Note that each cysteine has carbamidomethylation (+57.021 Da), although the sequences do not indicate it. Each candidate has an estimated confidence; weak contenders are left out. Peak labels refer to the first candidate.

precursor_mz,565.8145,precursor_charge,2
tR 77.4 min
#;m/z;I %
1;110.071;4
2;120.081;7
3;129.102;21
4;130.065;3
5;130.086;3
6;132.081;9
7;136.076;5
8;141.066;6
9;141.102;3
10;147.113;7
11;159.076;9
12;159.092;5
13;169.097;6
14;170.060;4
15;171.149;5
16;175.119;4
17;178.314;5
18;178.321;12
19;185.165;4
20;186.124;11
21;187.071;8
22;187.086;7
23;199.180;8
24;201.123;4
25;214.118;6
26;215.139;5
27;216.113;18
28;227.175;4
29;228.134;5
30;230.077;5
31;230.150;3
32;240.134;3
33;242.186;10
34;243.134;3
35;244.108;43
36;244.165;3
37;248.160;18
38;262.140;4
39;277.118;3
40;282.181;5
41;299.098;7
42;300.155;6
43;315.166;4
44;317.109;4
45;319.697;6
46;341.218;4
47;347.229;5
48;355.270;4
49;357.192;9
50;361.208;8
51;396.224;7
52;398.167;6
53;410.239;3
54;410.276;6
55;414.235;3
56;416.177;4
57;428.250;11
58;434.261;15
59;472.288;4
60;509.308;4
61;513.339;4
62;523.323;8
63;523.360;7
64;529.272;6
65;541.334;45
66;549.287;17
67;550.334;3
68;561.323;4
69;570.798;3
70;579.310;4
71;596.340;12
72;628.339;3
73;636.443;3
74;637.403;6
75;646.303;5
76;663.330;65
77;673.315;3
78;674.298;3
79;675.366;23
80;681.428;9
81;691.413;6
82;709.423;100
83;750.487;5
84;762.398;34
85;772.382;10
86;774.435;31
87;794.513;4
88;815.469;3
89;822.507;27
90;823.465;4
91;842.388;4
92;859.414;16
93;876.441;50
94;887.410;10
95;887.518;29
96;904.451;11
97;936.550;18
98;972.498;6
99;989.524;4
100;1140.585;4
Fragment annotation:
* 147.113 = y1
* 262.140 = y2
* 361.208 = y3
* 561.323 = y5
* 675.366 = y6
* 774.435 = y7
* 887.518 = y8
* 244.108 = b2
* 357.192 = b3
* 129.102 = y1-H2O
* 130.086 = y1-NH3
* 216.113 = a2
* 159.092 = imm(W)
Assignment: GWLVNTVVDK
Estimated confidence: very high, 99%
Modifications: none
Chemical formula: C52H83N13O15
Calculated mass: 1129.6132 Da
Backbone bonds with an ion: 7 of 9
Neutral mass: 1129.614 Da
Order taken from the database: G1-W2, T6-V7
Probably co-isolated: GELKIPAINVNDSVTK [z=3] - b2 187.071, y2 248.160, b3 300.155, y3 347.229, b4 428.250, y4 434.261, b5 541.334, y5 549.287, y6 663.330, b7 709.423, y7 762.398, b8 822.507, y8 876.441, b9 936.550, y9 989.524

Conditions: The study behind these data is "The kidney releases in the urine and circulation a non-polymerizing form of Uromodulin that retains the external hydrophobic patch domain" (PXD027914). The proteins had been digested by trypsin. Fragmentation mode: HCD.